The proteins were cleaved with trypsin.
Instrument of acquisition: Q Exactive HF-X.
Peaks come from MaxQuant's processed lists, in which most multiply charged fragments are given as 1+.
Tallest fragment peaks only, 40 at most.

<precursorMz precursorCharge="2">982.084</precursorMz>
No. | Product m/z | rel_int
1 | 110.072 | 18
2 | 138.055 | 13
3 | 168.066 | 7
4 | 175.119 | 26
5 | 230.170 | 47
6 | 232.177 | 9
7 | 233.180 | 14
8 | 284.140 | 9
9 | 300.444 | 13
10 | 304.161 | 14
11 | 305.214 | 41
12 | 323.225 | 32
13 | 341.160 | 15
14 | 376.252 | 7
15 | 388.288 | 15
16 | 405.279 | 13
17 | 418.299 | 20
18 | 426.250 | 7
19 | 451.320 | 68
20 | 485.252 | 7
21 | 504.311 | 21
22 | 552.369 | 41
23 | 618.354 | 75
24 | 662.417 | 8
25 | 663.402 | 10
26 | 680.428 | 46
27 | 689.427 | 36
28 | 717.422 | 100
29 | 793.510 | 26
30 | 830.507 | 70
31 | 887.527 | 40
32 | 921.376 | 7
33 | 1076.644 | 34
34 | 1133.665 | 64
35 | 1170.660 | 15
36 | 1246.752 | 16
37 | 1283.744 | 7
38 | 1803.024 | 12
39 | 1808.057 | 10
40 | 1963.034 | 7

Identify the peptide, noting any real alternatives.
(+304.21)-QANVIGPWIQTK(+304.21) (almost certain, 98%)

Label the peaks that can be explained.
{"284.14": "internal PW", "305.21": "tag ion", "341.16": "internal GPW", "405.28": "a1", "451.32": "y1", "504.31": "b2", "552.37": "y2", "618.35": "b3", "662.42": "y3-H2O", "663.40": "y3-NH3", "680.43": "y3", "689.43": "a4", "717.42": "b4", "793.51": "y4", "830.51": "b5", "887.53": "b6", "1076.64": "y6", "1133.67": "y7", "1170.66": "b8", "1246.75": "y8", "1283.74": "b9"}